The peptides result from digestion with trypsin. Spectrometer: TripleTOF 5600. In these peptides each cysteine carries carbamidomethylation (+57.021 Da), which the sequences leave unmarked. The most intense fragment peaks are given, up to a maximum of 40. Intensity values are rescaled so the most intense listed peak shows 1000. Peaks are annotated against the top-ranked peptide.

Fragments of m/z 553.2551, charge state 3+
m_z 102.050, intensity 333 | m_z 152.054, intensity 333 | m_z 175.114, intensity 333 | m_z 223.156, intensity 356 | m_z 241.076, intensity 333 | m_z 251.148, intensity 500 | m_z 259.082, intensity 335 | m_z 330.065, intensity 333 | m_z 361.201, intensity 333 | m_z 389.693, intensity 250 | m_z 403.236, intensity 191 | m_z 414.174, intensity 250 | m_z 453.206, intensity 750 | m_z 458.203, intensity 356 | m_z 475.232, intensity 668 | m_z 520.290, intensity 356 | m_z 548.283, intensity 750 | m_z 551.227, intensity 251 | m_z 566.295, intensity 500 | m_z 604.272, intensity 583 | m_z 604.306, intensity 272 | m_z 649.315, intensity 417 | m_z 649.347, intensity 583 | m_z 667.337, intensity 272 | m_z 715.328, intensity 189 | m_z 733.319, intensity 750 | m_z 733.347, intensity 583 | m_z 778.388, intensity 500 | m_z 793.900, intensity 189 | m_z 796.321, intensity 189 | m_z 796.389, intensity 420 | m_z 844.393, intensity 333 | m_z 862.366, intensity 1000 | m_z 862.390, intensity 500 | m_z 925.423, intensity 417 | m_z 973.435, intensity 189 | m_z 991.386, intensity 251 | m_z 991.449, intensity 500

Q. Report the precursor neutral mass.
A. With 1.00728 as the proton mass, (m/z − 1.00728) × 3 = 1656.743 Da.

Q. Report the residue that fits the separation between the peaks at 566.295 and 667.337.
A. A difference of 101.042 is observed; it matches threonine (T), residue mass 101.048.

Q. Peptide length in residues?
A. Number of residues: 13.

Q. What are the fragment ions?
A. y2 (361.20); y3 (475.23); y4 (604.27); y5 (733.32); y6 (862.37); y7 (991.39); b2 (251.15); b4 (453.21); b5 (566.30); b6 (667.34); b7 (796.39); b8 (925.42); y3-NH3 (458.20); y5-H2O (715.33); b5-H2O (548.28); b6-H2O (649.32); b7-H2O (778.39); b7-H2O^2+ (389.69); a2 (223.16)

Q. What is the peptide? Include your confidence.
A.
  HIDSLTEEEENWR [almost certain]